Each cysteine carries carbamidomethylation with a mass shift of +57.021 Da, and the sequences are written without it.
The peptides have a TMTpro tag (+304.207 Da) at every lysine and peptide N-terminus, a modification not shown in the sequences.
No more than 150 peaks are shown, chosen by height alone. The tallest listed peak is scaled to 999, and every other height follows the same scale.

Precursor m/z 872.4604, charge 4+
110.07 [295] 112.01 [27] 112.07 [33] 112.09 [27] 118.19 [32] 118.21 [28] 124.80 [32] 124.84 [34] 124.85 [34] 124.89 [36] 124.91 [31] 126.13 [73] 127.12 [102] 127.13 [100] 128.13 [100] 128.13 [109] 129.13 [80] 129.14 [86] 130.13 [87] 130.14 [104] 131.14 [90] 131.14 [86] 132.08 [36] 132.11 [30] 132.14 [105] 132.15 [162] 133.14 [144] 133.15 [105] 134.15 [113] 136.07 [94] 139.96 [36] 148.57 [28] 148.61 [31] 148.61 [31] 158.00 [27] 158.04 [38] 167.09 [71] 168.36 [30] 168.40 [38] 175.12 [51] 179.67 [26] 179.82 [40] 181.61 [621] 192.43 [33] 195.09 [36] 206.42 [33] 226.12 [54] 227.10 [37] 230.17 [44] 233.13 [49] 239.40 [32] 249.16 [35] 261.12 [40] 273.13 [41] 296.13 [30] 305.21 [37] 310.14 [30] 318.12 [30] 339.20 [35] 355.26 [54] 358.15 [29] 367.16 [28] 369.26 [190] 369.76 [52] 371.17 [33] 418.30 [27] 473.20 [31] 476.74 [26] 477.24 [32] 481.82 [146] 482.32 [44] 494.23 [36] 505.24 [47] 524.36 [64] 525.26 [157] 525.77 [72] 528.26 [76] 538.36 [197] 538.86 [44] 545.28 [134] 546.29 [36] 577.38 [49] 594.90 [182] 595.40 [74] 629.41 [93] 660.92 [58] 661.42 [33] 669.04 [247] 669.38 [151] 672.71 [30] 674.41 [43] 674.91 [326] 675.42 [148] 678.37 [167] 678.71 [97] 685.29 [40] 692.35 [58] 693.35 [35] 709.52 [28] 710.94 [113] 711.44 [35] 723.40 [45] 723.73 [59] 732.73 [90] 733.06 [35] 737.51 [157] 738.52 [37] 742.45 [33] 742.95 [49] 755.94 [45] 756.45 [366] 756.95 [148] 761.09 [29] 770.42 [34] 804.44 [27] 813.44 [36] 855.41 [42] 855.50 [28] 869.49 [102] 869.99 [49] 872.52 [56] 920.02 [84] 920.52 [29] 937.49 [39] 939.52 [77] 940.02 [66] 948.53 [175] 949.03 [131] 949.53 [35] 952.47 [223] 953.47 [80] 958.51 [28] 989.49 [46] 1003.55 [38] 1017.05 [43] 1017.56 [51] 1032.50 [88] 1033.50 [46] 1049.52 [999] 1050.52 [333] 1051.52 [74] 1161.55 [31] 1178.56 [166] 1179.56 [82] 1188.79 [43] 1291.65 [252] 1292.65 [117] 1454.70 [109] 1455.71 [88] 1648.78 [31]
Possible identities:
#1 KPQIICYPETGHYIEPPYFPLCR: 99%
PTMs: only the fixed ones
Precursor error: -0.0 ppm
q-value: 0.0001
Neutral mass: 3485.812 Da
Stretches of unproven order: P2-Q3, P8-E9, P20-C22
Fragment annotation: 110.07 Imm-H, 112.09 Imm-R-NH3, 126.13 reporter ion, 127.12 reporter ion, 127.13 reporter ion, 128.13 reporter ion, 128.13 reporter ion, 129.13 reporter ion, 129.14 reporter ion, 130.13 reporter ion, 130.14 reporter ion, 131.14 reporter ion, 131.14 reporter ion, 132.14 reporter ion, 132.15 reporter ion, 133.14 reporter ion, 133.15 reporter ion, 134.15 reporter ion, 136.07 Imm-Y, 167.09 int. GH-CO, 175.12 y1, 195.09 int. GH, 226.12 int. PQ, 227.10 int. PE, 233.13 int. YP-CO, 261.12 int. YP, 296.13 int. TGH, 305.21 tag ion, 318.12 y2-NH3, 339.20 int. PQI, 358.15 int. GHY, 369.26 b1^2+, 369.76 b1^2+ M+1, 371.17 int. PLC, 476.74 y7^2+, 481.82 b3^2+, 482.32 b3^2+ M+1, 505.24 int. PPYF, 525.26 y8^2+, 525.77 y8^2+ M+1, 528.26 y4-NH3, 538.36 b4^2+, 538.86 b4^2+ M+1, 545.28 y4, 546.29 y4 M+1, 594.90 b5^2+, 595.40 b5^2+ M+1, 674.91 b6^2+, 675.42 b6^2+ M+1, 678.37 b12^3+, 678.71 b12^3+ M+1, 685.29 int. PETGHY, 692.35 y5, 693.35 y5 M+1, 709.52 a1, 732.73 b13^3+, 733.06 b13^3+ M+1, 737.51 b1, 738.52 b1 M+1, 756.45 b7^2+, 756.95 b7^2+ M+1, 770.42 b14^3+, 813.44 b15^3+, 855.41 y6, 869.49 b9^2+, 869.99 b9^2+ M+1, 920.02 b10^2+, 920.52 b10^2+ M+1, 939.52 b11-H2O^2+, 940.02 b11-H2O^2+ M+1, 948.53 b11^2+, 949.03 b11^2+ M+1, 949.53 b11^2+ M+2, 952.47 y7, 953.47 y7 M+1, 1017.05 b12^2+, 1017.56 b12^2+ M+1, 1032.50 y8-NH3, 1033.50 y8-NH3 M+1, 1049.52 y8, 1050.52 y8 M+1, 1051.52 y8 M+2, 1178.56 y9, 1179.56 y9 M+1, 1188.79 b5, 1291.65 y10, 1292.65 y10 M+1, 1454.70 y11, 1455.71 y11 M+1, 1648.78 y13

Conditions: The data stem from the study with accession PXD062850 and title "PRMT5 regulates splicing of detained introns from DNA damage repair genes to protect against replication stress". The sample was obtained from Homo sapiens. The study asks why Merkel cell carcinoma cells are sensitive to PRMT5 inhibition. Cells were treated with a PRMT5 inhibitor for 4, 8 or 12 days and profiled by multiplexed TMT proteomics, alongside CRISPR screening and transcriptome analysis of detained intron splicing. Urea lysis, reduction and alkylation, chloroform-methanol precipitation, LysC/trypsin digestion, TMT labelling, basic pH reversed-phase fractionation (96 concatenated to 24, 12 analysed), LC-MS/MS on Orbitrap Eclipse. Sample details: material: Merkel cell carcinoma cells. The digest was prepared with trypsin. Peptides were fragmented with HCD and the spectra were recorded on Orbitrap Eclipse.